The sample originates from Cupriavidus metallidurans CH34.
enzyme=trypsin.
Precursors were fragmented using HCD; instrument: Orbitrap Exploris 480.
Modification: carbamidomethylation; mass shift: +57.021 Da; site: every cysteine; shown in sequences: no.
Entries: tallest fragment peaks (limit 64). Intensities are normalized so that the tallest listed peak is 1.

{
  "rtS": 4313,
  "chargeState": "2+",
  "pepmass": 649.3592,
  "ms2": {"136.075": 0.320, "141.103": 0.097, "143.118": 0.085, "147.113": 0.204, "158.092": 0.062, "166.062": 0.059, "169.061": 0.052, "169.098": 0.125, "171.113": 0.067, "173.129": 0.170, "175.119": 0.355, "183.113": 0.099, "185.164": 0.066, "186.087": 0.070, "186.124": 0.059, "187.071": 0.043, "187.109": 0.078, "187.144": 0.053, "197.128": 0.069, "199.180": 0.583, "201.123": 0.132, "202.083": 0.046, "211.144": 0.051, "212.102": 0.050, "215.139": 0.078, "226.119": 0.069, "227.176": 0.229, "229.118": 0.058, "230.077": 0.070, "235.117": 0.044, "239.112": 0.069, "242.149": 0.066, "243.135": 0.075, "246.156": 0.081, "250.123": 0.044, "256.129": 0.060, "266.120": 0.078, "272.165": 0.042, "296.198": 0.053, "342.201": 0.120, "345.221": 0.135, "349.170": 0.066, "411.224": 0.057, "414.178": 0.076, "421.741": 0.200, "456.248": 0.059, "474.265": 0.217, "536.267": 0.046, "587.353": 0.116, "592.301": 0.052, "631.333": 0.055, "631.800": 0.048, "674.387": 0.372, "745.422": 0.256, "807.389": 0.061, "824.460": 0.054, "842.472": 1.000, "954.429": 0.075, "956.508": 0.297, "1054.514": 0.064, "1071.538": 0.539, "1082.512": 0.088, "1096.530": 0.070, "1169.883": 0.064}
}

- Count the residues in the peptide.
  12 residues in total.

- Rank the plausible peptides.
  LLDNPASIEVAR
ID confidence: very high
Not ruled out: n/a

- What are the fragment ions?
  141.103 internal PA-CO; 143.118 internal VA-CO; 158.092 y1-NH3; 169.098 internal PA; 171.113 internal VA; 173.129 internal SI-CO; 175.119 y1; 183.113 internal SI-H2O; 199.180 a2; 201.123 internal SI; 202.083 internal DN-CO; 212.102 internal NP; 215.139 internal IE-CO; 227.176 b2; 229.118 internal LD; 230.077 internal DN; 243.135 internal IE; 246.156 y2; 256.129 internal PAS; 342.201 b3; 345.221 y3; 421.741 y8++; 456.248 b4; 474.265 y4; 536.267 y10++; 587.353 y5; 674.387 y6; 745.422 y7; 824.460 b8; 842.472 y8; 956.508 y9; 1054.514 y10-NH3; 1071.538 y10

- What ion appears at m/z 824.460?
  m/z: 824.460 | Ion: b8 | Description: the first 8 residues (LLDNPASI), charge 1+

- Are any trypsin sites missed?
  Missed sites: 0.